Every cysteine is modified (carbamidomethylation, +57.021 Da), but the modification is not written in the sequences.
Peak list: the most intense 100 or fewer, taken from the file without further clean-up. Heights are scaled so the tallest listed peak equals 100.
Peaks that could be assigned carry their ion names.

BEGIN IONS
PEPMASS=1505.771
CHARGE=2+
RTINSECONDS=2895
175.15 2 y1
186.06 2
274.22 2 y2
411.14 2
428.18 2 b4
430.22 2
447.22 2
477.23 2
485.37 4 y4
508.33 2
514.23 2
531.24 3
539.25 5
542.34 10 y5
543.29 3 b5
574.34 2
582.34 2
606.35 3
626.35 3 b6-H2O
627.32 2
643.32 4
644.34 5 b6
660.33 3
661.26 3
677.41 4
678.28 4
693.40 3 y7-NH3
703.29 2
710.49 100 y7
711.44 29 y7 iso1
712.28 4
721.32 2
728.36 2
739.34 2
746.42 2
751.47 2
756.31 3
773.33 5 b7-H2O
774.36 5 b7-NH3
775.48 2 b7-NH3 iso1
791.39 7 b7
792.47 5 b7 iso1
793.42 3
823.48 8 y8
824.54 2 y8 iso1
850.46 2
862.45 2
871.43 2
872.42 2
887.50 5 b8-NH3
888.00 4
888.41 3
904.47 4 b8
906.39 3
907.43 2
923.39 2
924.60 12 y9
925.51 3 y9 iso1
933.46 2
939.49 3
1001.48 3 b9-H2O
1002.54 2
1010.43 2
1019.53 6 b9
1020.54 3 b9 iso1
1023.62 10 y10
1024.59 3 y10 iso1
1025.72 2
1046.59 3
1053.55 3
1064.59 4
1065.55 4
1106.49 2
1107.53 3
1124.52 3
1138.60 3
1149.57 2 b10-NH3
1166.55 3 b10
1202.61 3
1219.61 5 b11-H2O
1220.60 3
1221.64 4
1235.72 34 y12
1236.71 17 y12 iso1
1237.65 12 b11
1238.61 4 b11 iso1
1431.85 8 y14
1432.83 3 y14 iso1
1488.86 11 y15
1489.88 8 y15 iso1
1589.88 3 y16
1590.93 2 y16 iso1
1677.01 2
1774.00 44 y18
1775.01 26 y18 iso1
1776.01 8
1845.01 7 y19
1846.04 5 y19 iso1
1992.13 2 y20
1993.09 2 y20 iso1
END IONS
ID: INAEDTFLDFAPSTGPVPDVTIPAGPNVR
Estimated probability: 99%
Other possibilities: none
PTMs: none
Bond coverage: 20 of 28
Observed mass: 3009.527 Da
Order not fixed by the main ion series: I1-E4, P12-S13, P16-V17, P18-D19, P23-A24, P26-N27

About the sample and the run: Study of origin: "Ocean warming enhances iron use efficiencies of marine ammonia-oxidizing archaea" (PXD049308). The sample was sourced from Nitrosopumilus maritimus SCM1. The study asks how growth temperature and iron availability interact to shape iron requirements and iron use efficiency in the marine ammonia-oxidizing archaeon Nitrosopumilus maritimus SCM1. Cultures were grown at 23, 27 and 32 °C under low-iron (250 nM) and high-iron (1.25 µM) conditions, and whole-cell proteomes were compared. Conditions of this sample: strain: SCM1; material: whole cells; medium: trace metal clean medium with 1 mM ammonia. Cleaved with trypsin. The instrument was Orbitrap Fusion. Fragment tolerance: 0.5 m/z.